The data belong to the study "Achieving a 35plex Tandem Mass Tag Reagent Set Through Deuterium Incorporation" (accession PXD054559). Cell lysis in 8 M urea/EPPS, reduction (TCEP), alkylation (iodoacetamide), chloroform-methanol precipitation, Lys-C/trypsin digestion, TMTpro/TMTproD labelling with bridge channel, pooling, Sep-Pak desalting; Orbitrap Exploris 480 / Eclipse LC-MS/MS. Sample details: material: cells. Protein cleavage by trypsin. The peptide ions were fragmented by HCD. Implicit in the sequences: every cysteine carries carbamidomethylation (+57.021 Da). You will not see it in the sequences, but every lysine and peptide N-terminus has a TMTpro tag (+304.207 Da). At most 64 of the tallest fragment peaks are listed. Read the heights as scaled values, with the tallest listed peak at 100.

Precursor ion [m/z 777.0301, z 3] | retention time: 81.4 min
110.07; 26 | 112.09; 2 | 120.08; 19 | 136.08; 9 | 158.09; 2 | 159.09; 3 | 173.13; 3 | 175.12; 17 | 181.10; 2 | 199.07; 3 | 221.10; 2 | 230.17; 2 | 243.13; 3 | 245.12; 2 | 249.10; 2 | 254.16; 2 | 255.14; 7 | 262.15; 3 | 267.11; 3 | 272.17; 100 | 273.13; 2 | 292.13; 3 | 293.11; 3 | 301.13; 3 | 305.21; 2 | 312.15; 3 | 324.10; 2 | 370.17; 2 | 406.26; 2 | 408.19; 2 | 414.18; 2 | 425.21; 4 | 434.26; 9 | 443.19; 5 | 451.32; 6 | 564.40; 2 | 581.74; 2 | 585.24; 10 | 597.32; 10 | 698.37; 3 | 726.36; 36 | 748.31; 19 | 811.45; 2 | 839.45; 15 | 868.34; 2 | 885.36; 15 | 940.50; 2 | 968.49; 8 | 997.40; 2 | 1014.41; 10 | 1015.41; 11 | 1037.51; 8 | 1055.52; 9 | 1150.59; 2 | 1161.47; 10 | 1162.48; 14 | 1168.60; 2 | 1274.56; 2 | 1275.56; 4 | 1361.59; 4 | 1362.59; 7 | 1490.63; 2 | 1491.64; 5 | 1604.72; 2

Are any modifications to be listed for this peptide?
No modifications to list.

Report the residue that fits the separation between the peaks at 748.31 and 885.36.
Observed difference: 137.05. Matching residue: histidine (H). Residue mass: 137.06.

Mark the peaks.
* 175.12 = y1
* 262.15 = y2
* 425.21 = y3
* 585.24 = y4
* 748.31 = y5
* 885.36 = y6
* 443.19 = y6++
* 1014.41 = y7
* 1161.47 = y8
* 1274.56 = y9
* 1361.59 = y10
* 1490.63 = y11
* 434.26 = b1
* 597.32 = b2
* 726.36 = b3
* 839.45 = b4
* 968.49 = b5
* 1055.52 = b6
* 1168.60 = b7
* 158.09 = y1-NH3
* 245.12 = y2-NH3
* 408.19 = y3-NH3
* 868.34 = y6-NH3
* 1037.51 = b6-H2O
* 1150.59 = b7-H2O
* 406.26 = a1
* 698.37 = a3
* 811.45 = a4
* 940.50 = a5
* 243.13 = EL internal
* 249.10 = EH-H2O internal
* 267.11 = EH internal
* 273.13 = HY-CO internal
* 293.11 = YE internal
* 301.13 = HY internal
* 324.10 = YC internal
* 414.18 = FEH internal
* 110.07 = Imm-H
* 112.09 = Imm-R-NH3
* 120.08 = Imm-F
* 136.08 = Imm-Y
* 305.21 = cleaved tag
* 1015.41 = y7 isotope
* 1162.48 = y8 isotope

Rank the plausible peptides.
EYELESLFEHYCYSR
Assignment confidence: 99%
Runners-up: none